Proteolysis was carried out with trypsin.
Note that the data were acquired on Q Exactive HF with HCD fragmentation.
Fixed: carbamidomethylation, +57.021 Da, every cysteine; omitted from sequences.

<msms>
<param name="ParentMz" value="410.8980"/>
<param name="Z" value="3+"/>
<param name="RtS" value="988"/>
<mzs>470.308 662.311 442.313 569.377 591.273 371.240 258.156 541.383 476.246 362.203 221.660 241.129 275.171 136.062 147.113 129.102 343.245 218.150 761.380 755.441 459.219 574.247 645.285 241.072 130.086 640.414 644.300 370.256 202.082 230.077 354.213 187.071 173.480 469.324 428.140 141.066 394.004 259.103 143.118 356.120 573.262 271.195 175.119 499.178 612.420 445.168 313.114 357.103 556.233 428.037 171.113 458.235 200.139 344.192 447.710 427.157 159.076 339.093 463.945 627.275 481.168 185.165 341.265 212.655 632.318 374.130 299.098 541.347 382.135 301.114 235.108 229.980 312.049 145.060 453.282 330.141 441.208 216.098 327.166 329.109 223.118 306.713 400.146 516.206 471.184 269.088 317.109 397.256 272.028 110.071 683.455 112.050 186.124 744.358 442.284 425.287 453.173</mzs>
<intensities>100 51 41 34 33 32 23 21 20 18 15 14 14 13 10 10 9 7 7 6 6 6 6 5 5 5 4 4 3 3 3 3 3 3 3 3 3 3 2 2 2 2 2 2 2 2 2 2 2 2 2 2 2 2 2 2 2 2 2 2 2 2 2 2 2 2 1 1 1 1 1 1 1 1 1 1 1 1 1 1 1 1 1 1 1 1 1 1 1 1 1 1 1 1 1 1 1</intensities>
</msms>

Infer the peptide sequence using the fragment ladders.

Precursor m/z = 410.8980, charge = 3+, neutral mass = 1229.672 Da.

Beginning at water plus a proton (19.018), read the y ions from the C-terminus:
y1 147.113: +128.095 = K
y2 218.150: +71.037 = A
y3 275.171: +57.021 = G
y4 362.203: +87.032 = S
y5 476.246: +114.043 = N
y6 591.273: +115.027 = D
y7 662.311: +71.038 = A
y8 761.380: +99.069 = V
From the end of the y ladder to the whole peptide (MH+): 469.30 = an unassigned stretch

b series, read from the N-terminus, beginning at a proton (1.007):
b2 258.156: +257.149 = a gap (could be E + K, or R + T, in either order)
b3 371.240: +113.084 = L/I
b4 470.308: +99.068 = V
b5 569.377: +99.069 = V
b6 640.414: +71.037 = A
b7 755.441: +115.027 = D

From these steps alone: <257.149>LVVADNSGAK. L is written for L/I.

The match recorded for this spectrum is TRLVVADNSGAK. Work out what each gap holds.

The gap of 257.149 is TR, calculated 257.149.
Its calculated mass is 1229.673 Da, and the precursor gives 1229.672.

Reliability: 99%
Fragment matches: 470.31: b4 | 662.31: y7 | 442.31: a4 | 569.38: b5 | 591.27: y6 | 371.24: b3 | 258.16: b2 | 541.38: a5 | 476.25: y5 | 362.20: y4 | 241.13: b2-NH3 | 275.17: y3 | 147.11: y1 | 129.10: y1-H2O | 343.25: a3 | 218.15: y2 | 761.38: y8 | 755.44: b7 | 459.22: y5-NH3 | 574.25: y6-NH3 | 645.29: y7-NH3 | 130.09: y1-NH3 | 640.41: b6 | 644.30: y7-H2O | 202.08: NS internal | 230.08: DN internal | 354.21: b3-NH3 | 187.07: AD internal | 259.10: NSG internal | 143.12: VA-CO internal | 573.26: y6-H2O | 612.42: a6 | 171.11: VA internal | 458.24: y5-H2O | 200.14: y2-H2O | 344.19: y4-H2O | 159.08: AD-CO internal | 374.13: DNSG internal | 299.10: DNS-H2O internal | 301.11: ADN internal | 145.06: SG internal | 453.28: b4-NH3 | 330.14: NSGA internal | 216.10: SGA internal | 317.11: DNS internal | 186.12: b3++ | 744.36: y8-NH3